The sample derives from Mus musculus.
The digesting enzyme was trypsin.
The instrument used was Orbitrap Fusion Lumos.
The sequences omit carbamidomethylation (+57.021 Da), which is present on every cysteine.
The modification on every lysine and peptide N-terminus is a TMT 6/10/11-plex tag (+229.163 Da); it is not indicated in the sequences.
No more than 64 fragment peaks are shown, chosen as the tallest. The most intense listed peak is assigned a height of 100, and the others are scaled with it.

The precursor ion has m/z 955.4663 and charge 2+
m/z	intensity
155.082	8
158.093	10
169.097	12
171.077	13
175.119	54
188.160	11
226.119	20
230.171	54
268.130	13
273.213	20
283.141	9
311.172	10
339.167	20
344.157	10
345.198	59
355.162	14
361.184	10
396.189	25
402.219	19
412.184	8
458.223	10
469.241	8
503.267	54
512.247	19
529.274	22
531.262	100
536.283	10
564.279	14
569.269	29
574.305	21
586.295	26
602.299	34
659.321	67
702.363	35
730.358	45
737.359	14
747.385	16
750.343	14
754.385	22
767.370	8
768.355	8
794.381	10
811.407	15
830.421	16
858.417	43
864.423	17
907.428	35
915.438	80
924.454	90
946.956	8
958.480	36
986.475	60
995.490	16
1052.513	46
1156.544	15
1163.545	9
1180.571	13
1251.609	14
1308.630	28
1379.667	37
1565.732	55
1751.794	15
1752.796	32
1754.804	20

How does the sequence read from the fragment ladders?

The uncharged mass of the precursor at m/z 955.4663 (2+) is 1908.918 Da.

Stepping through the y ions from the C-terminus, beginning from water plus a proton (19.018):
y1 175.119: +156.101 = R
y 361.184: +186.065 = perhaps W, or A + D, or E + G (order unknown)
y 529.274: +168.090 = perhaps A + P (order unknown)
y 586.295: +57.021 = G
y 754.385: +168.090 = perhaps A + P (order unknown)
y 811.407: +57.022 = G
y 924.454: +113.047 = P(+15.99)
y 995.490: +71.036 = A
y 1052.513: +57.023 = G
y 1180.571: +128.058 = Q
y 1251.609: +71.038 = A
y 1308.630: +57.021 = G
y 1379.667: +71.037 = A
y 1565.732: +186.065 = perhaps W, or A + D, or E + G (order unknown)
Remaining mass between the last y ion and MH+: 344.19 = D with the terminal +229.16

The b series is read from the N-terminus and starts from a proton (1.007):
b1 345.198: +344.191 = D with the terminal +229.16
b2 402.219: +57.021 = G
b3 531.262: +129.043 = E
b4 602.299: +71.037 = A
b5 659.321: +57.022 = G
b6 730.358: +71.037 = A
b7 858.417: +128.059 = Q
b8 915.438: +57.021 = G
b9 986.475: +71.037 = A
b 1156.544: +170.069 = a gap (residues unknown)

Reading, N- to C-terminus: DGEAGAQGAP[Oxidation]G[gap 168.090]G[gap 168.090][gap 186.065]R (unresolved stretches are given as masses).

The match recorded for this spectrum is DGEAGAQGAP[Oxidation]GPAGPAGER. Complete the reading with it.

PA weighs 168.090, for the gap of 168.090.
PA weighs 168.090, for the gap of 168.090.
GE weighs 186.064, for the gap of 186.065.
Its calculated mass is 1908.913 Da, and the precursor gives 1908.918.

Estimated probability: 0.90
Explained peaks:
175.119  y1
361.184  y3
529.274  y5
586.295  y6
754.385  y8
811.407  y9
924.454  y10
995.490  y11
1052.513  y12
1180.571  y13
1251.609  y14
1308.630  y15
1379.667  y16
1565.732  y18
345.198  b1
402.219  b2
531.262  b3
602.299  b4
659.321  b5
730.358  b6
858.417  b7
915.438  b8
986.475  b9
1156.544  b11
158.093  y1-NH3
344.157  y3-NH3
512.247  y5-NH3
569.269  y6-NH3
737.359  y8-NH3
794.381  y9-NH3
907.428  y10-NH3
1163.545  y13-NH3
503.267  a3
574.305  a4
702.363  a6
830.421  a7
958.480  a9
946.956  prec-NH3 2+
155.082  internal-GP
169.097  internal-PA
171.077  internal-P[Oxidation]G
226.119  internal-GPA
268.130  internal-P[Oxidation]GP
283.141  internal-GPAG
339.167  internal-AP[Oxidation]GP
355.162  internal-PAGE
396.189  internal-P[Oxidation]GPAG
230.171  intact tag